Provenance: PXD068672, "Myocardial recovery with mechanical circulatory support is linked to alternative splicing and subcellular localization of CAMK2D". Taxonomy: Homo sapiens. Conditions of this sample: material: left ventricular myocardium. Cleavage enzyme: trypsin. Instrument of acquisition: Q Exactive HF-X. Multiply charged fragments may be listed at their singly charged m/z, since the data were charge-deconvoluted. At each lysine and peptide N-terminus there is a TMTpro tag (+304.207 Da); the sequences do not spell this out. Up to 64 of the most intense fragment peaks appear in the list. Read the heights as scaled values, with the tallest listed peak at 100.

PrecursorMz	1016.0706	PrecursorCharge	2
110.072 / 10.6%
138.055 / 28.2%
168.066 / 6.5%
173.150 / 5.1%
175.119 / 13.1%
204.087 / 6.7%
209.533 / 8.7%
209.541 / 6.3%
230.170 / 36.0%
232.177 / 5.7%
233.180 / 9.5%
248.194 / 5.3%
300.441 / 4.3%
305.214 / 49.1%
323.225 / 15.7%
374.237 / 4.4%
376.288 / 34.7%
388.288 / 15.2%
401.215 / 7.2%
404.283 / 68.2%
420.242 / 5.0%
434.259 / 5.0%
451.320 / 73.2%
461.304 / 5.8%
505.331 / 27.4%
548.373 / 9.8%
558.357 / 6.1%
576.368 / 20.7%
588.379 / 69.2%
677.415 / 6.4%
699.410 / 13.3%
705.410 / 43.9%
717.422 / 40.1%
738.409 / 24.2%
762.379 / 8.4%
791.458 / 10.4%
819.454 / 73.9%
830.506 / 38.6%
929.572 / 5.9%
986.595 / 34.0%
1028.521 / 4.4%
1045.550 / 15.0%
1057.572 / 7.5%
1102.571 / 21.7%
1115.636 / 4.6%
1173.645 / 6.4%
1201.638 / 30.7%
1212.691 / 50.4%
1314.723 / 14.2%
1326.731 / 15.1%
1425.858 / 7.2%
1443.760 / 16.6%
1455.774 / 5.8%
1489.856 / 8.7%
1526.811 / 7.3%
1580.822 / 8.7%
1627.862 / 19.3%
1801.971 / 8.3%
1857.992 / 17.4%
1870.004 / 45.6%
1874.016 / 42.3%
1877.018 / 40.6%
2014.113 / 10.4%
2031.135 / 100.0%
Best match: VTAENPEGVIEHK
Match confidence: almost certain, 99%
Next best: nothing close
Modified residues: only the fixed ones
Molecular formula: C77[13C]14H149N19[15N]4O28
Calculated mass: 2030.1293 Da
Explained intensity: 70%
From protein: Titin (TTN, Q8WZ42)
Protein's organism: Homo sapiens
Ion assignments: 451.32 y1 | 588.38 y2 | 717.42 y3 | 830.51 y4 | 929.57 y5 | 986.60 y6 | 1115.64 y7 | 1212.69 y8 | 1326.73 y9 | 1455.77 y10 | 1526.81 y11 | 1627.86 y12 | 404.28 b1 | 505.33 b2 | 576.37 b3 | 705.41 b4 | 819.45 b5 | 1045.55 b7 | 1102.57 b8 | 1201.64 b9 | 1314.72 b10 | 1443.76 b11 | 1580.82 b12 | 699.41 y3-H2O | 558.36 b3-H2O | 1028.52 b7-NH3 | 376.29 a1 | 548.37 a3 | 677.42 a4 | 791.46 a5 | 1173.65 a9 | 2031.14 precursor | 110.07 imm(H) | 305.21 tag ion